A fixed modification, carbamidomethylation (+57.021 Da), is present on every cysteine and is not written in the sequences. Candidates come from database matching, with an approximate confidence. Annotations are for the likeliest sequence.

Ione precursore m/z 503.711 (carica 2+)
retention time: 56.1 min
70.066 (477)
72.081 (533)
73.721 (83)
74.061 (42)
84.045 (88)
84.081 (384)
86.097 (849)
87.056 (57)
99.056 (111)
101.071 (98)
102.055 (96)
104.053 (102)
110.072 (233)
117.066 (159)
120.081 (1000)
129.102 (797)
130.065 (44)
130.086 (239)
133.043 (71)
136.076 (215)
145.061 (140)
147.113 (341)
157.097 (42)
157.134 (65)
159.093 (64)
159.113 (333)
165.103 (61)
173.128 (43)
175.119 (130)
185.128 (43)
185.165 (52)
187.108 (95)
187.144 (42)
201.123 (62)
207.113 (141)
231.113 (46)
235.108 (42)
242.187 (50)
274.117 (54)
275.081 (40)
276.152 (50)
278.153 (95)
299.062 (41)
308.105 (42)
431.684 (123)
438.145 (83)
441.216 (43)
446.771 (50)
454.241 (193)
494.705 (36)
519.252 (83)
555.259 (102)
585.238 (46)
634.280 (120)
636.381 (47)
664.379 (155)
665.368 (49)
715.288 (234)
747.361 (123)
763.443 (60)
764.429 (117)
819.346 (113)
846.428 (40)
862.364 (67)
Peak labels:
ion	m/z
y1	147.11
y2	278.15
y3	441.22
y4	555.26
y5	715.29
y6	862.36
y6²⁺	431.68
b2	145.06
y1-H2O	129.10
y1-NH3	130.09
b3-H2O	274.12
a2	117.07
precursor-H2O²⁺	494.71
internal CNY	438.15
immonium K-NH3	84.08
immonium N	87.06
immonium M	104.05
immonium F	120.08
immonium C(cam)	133.04
immonium Y	136.08
Top hit: GSFCNYMK
Chance of being right: 99%
Also possible: n/a
PTMs: only the fixed ones | Theoretical neutral mass: 1005.4048 Da | Explained intensity: 45% | Bond coverage: 6 of 7 | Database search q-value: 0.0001 | Protein: K Homology domain-containing protein (NEMVEDRAFT_v1g247556, A7SUX0) | Protein positions: 344-351 | Measured neutral mass: 1005.407 Da | Order taken from the database: G1-S2

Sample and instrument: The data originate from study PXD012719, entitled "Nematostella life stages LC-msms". Sample: Nematostella vectensis. Cleavage enzyme: trypsin. Acquisition details: instrument Q Exactive, fragmentation HCD.